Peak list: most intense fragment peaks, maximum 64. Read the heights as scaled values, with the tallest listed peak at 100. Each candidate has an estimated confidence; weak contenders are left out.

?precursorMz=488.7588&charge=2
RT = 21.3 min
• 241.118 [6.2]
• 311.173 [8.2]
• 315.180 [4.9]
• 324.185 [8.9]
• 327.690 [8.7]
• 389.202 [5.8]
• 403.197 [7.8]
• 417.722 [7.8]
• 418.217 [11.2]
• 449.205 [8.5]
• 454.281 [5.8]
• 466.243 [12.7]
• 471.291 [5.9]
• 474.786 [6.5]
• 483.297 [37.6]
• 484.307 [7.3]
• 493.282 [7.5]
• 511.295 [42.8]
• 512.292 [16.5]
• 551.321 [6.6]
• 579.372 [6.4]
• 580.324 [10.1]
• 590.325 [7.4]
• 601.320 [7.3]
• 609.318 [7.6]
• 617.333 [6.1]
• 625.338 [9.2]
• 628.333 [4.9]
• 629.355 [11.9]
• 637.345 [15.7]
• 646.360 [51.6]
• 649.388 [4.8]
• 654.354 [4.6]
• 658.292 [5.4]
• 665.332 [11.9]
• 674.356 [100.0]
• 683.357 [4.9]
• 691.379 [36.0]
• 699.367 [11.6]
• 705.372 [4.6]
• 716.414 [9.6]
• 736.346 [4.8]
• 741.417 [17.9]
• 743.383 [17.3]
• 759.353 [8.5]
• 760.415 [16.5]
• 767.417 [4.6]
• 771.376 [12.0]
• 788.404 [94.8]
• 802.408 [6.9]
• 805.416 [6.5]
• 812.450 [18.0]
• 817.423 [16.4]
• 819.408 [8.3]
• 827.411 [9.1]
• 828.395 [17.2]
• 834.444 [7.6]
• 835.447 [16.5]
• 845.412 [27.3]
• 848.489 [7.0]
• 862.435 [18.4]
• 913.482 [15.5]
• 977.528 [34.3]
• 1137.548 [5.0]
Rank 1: GPRSLYNGL
Assignment confidence: 99%
Share of listed intensity explained: 54%; Bonds covered: 5 of 8; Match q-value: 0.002; From protein: Dicarboxylate carrier SLC25A8 (UCP2, P55851); Protein positions: 74-82; Organism: Homo sapiens; Residues the ladder does not order: G1-R3, S4-L5
Peak labels: 466.243 y4; 311.173 b3; 511.295 b5; 674.356 b6; 788.404 b7; 845.412 b8; 449.205 y4-NH3; 805.416 y7-NH3; 403.197 y7-NH3²⁺; 493.282 b5-H2O; 771.376 b7-NH3; 827.411 b8-H2O; 828.395 b8-NH3; 483.297 a5; 646.360 a6; 760.415 a7; 817.423 a8; 454.281 internal-PRSL; 617.333 internal-PRSLY; 484.307 a5 iso1; 512.292 b5 iso1

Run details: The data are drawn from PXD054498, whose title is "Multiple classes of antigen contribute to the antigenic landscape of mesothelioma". Derived from Homo sapiens. Recorded for this sample: material: pleural effusion cells; clinical group: epithelioid malignant pleural mesothelioma; extract: HLA class I peptides (W6/32 immunoprecipitation). Data were acquired on peptides that had not been treated with a protease. The peptides were measured on Bruker Daltonics timsTOF series.